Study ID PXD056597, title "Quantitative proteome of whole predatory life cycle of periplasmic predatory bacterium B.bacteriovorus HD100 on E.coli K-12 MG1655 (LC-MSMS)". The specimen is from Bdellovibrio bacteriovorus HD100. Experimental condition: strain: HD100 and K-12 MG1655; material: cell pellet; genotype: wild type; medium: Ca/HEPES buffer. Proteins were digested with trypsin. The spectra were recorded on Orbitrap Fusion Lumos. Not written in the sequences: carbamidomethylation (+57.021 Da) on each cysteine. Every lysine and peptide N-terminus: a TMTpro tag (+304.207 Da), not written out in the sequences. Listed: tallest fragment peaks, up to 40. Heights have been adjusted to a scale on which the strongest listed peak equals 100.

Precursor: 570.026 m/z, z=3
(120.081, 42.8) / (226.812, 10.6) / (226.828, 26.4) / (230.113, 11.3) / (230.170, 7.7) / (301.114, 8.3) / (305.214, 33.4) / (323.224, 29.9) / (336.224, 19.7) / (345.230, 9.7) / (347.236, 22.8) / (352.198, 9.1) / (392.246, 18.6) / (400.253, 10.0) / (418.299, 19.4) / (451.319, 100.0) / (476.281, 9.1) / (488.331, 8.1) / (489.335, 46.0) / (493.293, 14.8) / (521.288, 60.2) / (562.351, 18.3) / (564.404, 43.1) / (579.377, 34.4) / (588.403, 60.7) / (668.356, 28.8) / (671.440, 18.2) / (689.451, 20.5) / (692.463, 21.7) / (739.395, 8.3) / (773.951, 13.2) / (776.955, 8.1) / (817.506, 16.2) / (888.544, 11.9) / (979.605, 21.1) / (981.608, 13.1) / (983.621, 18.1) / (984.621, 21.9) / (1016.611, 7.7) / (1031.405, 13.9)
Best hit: IAVTQAQLQK (confident)
Mods: only the fixed ones
Chemical formula: C64[13C]14H136N16[15N]4O21
Intensity explained: 46%
Backbone bonds with an ion: 9 of 9
Protein: Microtubule binding protein (Bd1167, Q6MNS1)
Observed mass: 1707.056 Da
Residues the ladder does not order: none
Explained peaks: y1 (451.32) | y2 (579.38) | y3 (692.46) | b1 (418.30) | b2 (489.34) | b3 (588.40) | b4 (689.45) | b5 (817.51) | b6 (888.54) | b7 (1016.61) | y2-NH3 (562.35) | b4-H2O (671.44) | internal TQ (230.11) | tag ion (305.21)